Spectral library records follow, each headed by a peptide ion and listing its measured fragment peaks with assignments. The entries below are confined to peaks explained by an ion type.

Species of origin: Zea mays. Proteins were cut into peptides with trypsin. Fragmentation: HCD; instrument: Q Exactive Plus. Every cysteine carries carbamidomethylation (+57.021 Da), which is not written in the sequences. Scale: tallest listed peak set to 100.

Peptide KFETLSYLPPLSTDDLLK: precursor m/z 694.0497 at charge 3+
120.081: 6 (immonium F) / 129.103: 21 (y1-H2O) / 130.087: 12 (y1-NH3) / 136.076: 48 (immonium Y) / 147.113: 23 (y1) / 167.118: 3 (PP-CO internal) / 183.150: 13 (LP-CO internal) / 195.113: 4 (PP internal) /
201.124: 2 (LS internal) / 211.145: 8 (LP internal) / 215.140: 2 (TL internal) / 223.108: 2 (SY-CO internal) / 242.188: 2 (y2-H2O) / 251.104: 3 (SY internal) / 260.198: 8 (y2) / 298.178: 3 (PLS internal) /
308.198: 8 (LPP internal) / 332.110: 2 (TDD internal) / 346.177: 2 (LSY-H2O internal) / 360.157: 2 (FET-H2O internal) / 364.187: 3 (LSY internal) / 373.283: 8 (y3) / 378.167: 3 (FET internal) / 387.204: 3 (b3-H2O) /
395.235: 3 (PPLS internal) / 405.213: 5 (b3) / 419.142: 4 (STDD internal) / 478.265: 2 (a4) / 488.314: 7 (y4) / 492.277: 5 (y9-H2O++) / 501.282: 25 (y9++) / 506.266: 3 (b4) /
514.251: 3 (PLSTD internal) / 540.801: 2 (y10-H2O++) / 549.808: 100 (y10++) / 591.351: 2 (a5) / 603.339: 4 (y5) / 611.299: 9 (PPLSTD internal) / 619.348: 7 (b5) / 629.280: 7 (PLSTDD internal) /
688.370: 15 (p-NH3+++) / 704.388: 7 (y6) / 705.380: 2 (y6 isotope) / 706.380: 16 (b6) / 791.418: 32 (y7) / 841.446: 9 (a7) / 842.461: 3 (a7 isotope) / 851.434: 14 (b7-H2O) /
869.444: 45 (b7) / 904.502: 14 (y8) / 954.529: 8 (a8) / 964.515: 9 (b8-H2O) / 982.529: 32 (b8) / 1001.556: 54 (y9) / 1080.595: 4 (y10-H2O) / 1098.608: 47 (y10)
Assignment confidence: 99%

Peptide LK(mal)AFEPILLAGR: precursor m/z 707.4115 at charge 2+
102.056: 3 (immonium E) / 112.088: 1 (immonium R-NH3) / 120.081: 10 (immonium F) / 158.093: 1 (y1-NH3) / 175.120: 8 (y1) / 183.150: 4 (PI-CO internal) / 191.119: 2 (AF-CO internal) / 211.145: 3 (PI internal) /
219.114: 3 (AF internal) / 232.142: 4 (y2) / 242.151: 8 (LAG internal) / 249.123: 1 (FE-CO internal) / 258.146: 1 (K(mal)A-CO internal) / 277.120: 2 (FE internal) / 286.146: 2 (K(mal)A internal) / 303.178: 8 (y3) /
324.229: 4 (PIL internal) / 328.188: 17 (b2) / 348.156: 3 (AFE internal) / 355.236: 22 (LLAG internal) / 370.247: 2 (y7++) / 374.175: 1 (FEP internal) / 399.225: 8 (b3) / 416.264: 7 (y4) /
437.317: 2 (PILL internal) / 508.352: 2 (PILLA internal) / 512.320: 1 (y5-NH3) / 529.350: 6 (y5) / 642.436: 2 (y6) / 722.462: 2 (y7-NH3) / 739.486: 80 (y7) / 850.516: 2 (y8-H2O) /
868.529: 26 (y8) / 997.583: 1 (y9-H2O) / 1015.598: 45 (y9) / 1086.635: 100 (y10)
Assignment confidence: 99%

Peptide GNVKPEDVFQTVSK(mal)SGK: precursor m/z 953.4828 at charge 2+
101.072: 3 (immonium Q) / 120.082: 2 (immonium F) / 129.103: 100 (y1-H2O) / 130.087: 2 (y1-NH3) / 147.113: 5 (y1) / 155.046: 3 (b2-NH3) / 172.072: 57 (b2) / 186.124: 2 (y2-H2O) /
204.136: 6 (y2) / 243.147: 13 (a3) / 271.141: 23 (b3) / 291.168: 13 (y3) / 342.132: 4 (PED internal) / 382.210: 5 (b4-NH3) / 399.235: 2 (b4) / 441.200: 6 (PEDV internal) /
496.294: 2 (b5) / 557.790: 2 (b10++) / 588.268: 4 (PEDVF internal) / 608.310: 2 (b11++) / 673.342: 2 (y6-H2O) / 740.357: 3 (b7) / 839.420: 4 (b8) / 859.446: 2 (y15-NH3++) /
916.440: 4 (y16-NH3++) / 986.482: 2 (b9) / 1114.562: 2 (b10) / 1314.664: 2 (b12) / 1401.703: 2 (b13)
Assignment confidence: 99%

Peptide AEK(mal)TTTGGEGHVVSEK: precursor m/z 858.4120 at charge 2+
102.056: 7 (immonium E) / 110.072: 12 (immonium H) / 129.103: 30 (y1-H2O) / 130.087: 18 (y1-NH3) / 147.114: 40 (y1) / 173.093: 30 (a2) / 187.109: 10 (VS internal) / 201.088: 32 (b2) /
258.146: 17 (y2-H2O) / 276.156: 14 (y2) / 294.156: 7 (GHV internal) / 363.189: 97 (y3) / 415.183: 15 (b3) / 444.248: 6 (y4-H2O) / 462.258: 62 (y4) / 561.331: 30 (y5) /
698.383: 12 (y6) / 755.408: 42 (y7) / 884.449: 16 (y8) / 941.471: 39 (y9) / 980.488: 8 (y10-H2O) / 998.494: 100 (y10) / 1081.537: 10 (y11-H2O) / 1099.542: 86 (y11) /
1200.589: 99 (y12) / 1283.620: 13 (y13-H2O) / 1301.642: 96 (y13)
Assignment confidence: 99%

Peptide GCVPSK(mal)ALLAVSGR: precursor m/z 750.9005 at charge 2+
175.120: 25 (y1) / 190.066: 13 (a2) / 218.060: 100 (b2) / 232.141: 6 (y2) / 240.136: 10 (AVS-H2O internal) / 258.146: 10 (AVS internal) / 317.130: 10 (b3) / 319.174: 22 (y3) /
418.243: 13 (y4) / 489.281: 29 (y5) / 602.366: 24 (y6) / 715.455: 24 (y7) / 786.488: 39 (y8)
Assignment confidence: 99%